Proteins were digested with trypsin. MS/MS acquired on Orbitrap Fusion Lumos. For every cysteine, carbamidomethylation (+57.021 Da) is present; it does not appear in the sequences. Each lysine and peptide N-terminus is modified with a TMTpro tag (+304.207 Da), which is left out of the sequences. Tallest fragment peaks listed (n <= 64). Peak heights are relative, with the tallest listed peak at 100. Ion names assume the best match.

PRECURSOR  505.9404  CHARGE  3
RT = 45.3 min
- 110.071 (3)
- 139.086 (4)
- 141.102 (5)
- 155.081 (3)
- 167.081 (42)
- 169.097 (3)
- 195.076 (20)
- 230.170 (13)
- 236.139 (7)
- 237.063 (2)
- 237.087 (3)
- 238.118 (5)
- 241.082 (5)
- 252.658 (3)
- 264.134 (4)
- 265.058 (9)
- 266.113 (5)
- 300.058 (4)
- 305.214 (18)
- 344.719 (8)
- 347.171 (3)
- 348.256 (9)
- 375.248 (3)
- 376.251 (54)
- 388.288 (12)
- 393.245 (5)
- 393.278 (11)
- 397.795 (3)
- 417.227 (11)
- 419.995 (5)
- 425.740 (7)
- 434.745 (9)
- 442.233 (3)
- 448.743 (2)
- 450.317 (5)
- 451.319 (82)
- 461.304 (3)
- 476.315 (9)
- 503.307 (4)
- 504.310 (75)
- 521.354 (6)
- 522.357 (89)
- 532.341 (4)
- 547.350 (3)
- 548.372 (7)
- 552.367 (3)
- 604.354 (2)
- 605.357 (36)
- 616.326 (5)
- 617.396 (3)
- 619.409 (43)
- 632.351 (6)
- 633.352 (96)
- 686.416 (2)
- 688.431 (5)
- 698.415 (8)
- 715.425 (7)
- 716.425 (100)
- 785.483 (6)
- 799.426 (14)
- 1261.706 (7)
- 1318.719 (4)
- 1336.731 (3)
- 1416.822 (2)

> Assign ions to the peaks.
141.10 [int PA-CO], 169.10 [int PA], 237.06 [int PS[Phospho]-CO], 265.06 [int PS[Phospho]], 305.21 [whole tag], 344.72 [y4-H3PO4(2+)], 348.26 [a1], 376.25 [b1], 393.25 [y5-H3PO4(2+)], 442.23 [y5(2+)], 451.32 [y1], 476.32 [a2], 504.31 [b2], 522.36 [y2], 605.36 [a3], 616.33 [b3-NH3], 619.41 [y3], 633.35 [b3], 688.43 [y4-H3PO4], 785.48 [y5-H3PO4], 799.43 [b5-H3PO4]

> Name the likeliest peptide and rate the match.
AQEPS[Phospho]PAK - secure

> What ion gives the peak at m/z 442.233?
m/z 442.233 represents y5(2+), namely the last 5 residues (PSPAK), charge 2+.

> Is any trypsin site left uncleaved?
None.

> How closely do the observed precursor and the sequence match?
theoretical_mz=505.9403; error=+0.2 ppm.

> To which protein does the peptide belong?
Ubiquitin carboxyl-terminal hydrolase 42 (Usp42, B2RQC2), residues 932 to 939.